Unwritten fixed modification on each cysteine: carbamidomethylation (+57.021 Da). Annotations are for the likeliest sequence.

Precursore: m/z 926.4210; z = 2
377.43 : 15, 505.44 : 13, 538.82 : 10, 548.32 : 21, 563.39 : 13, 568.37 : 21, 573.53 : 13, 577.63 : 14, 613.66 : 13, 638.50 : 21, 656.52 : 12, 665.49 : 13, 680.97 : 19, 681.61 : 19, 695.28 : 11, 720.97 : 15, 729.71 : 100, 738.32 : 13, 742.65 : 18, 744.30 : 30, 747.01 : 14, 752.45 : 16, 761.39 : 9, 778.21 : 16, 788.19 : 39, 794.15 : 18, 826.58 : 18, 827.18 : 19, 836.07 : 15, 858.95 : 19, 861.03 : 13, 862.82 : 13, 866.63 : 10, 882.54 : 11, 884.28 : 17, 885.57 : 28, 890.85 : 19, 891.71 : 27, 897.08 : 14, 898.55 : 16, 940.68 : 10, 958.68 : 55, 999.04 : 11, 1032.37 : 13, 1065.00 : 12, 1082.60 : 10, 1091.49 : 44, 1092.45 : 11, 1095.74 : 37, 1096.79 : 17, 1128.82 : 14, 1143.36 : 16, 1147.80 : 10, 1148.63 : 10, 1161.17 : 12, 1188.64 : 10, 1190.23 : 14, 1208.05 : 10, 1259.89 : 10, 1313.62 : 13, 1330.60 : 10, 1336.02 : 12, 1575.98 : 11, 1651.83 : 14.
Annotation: y3 = 377.43 | y8 = 958.68 | y9 = 1095.74 | y9++ = 548.32 | y13 = 1651.83 | y13++ = 826.58 | b10++ = 638.50 | b13++ = 788.19 | y9 13C = 1096.79
Suggested sequence: SIMDFYHHEDLSVMK (confidence 99%)
Mods: none | Theoretical neutral mass: 1850.8331 Da | Error: -3.1 ppm | Matched intensity: 21% | Species: Drosophila melanogaster | Neutral mass: 1850.827 Da | Residues the ladder does not order: S1-I2, M3-Y6, H8-D10, L11-S12, M14-K15

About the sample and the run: The specimen is from Drosophila melanogaster. Sample details: strain: S2; material: cells, immunoprecipitated gel band. Protease for the digest: trypsin. Acquisition details: instrument LTQ Orbitrap Elite, fragmentation CID. Expect fragment mass errors of up to 0.5 m/z.